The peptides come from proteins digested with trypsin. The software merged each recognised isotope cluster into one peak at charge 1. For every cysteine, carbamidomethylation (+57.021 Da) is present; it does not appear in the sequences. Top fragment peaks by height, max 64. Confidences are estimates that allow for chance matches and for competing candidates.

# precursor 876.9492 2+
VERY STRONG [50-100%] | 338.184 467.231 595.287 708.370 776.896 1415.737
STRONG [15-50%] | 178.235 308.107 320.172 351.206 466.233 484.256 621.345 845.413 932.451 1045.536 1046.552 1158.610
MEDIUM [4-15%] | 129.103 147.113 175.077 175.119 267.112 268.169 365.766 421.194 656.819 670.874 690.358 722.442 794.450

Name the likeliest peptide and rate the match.
SLHEQIISHIEN(+0.98)GFK
Probability correct: 98%

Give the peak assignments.
y1-H2O at 129.103; y1 at 147.113; internal HE at 267.112; b3-H2O at 320.172; b3 at 338.184; y3 at 351.206; y4 at 466.233; b4 at 467.231; b5 at 595.287; b6-H2O at 690.358; b6 at 708.370; y13^2+ at 776.896; y7 at 845.413; y8 at 932.451; b9 at 1045.536; b10 at 1158.610; y12 at 1415.737

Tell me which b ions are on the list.
b3, b4, b5, b6, b9 and b10.

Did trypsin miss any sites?
Zero missed sites.